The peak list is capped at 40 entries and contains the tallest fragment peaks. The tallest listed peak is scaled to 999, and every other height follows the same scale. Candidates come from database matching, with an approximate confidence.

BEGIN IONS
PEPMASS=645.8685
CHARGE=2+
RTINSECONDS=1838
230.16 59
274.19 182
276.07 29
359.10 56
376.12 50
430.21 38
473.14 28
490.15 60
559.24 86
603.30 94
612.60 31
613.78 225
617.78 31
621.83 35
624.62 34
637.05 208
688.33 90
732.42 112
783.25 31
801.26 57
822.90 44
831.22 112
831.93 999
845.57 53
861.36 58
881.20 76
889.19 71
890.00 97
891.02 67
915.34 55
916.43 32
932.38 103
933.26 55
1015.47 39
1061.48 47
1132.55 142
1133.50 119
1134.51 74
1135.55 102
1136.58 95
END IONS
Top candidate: (+229.16)-EAEELNK(+229.16) [low]; (+229.16)-EAEEINK(+229.16) [low]
These differ only by I and L, which have the same mass.
Ion assignments (top candidate): y1 (376.12), b2 (430.21), y2-17 (473.14), y2 (490.15), b3 (559.24), y3 (603.30), p-18^2+ (637.05), b4 (688.33), y4 (732.42), b5-18 (783.25), b5 (801.26), y5 (861.36), b6 (915.34), b6 iso1 (916.43), y6 (932.38), y6 iso1 (933.26)

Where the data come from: Sample origin: Sus scrofa domesticus. Sample conditions: material: lung tissue; tmt mix: control and hydrogen sulfide inhalation lung samples; fraction: fraction 4. Cleaved with trypsin. Instrument = Orbitrap Fusion Lumos; fragmentation = CID. Fragments were measured at unit resolution, so match them within 0.5 m/z.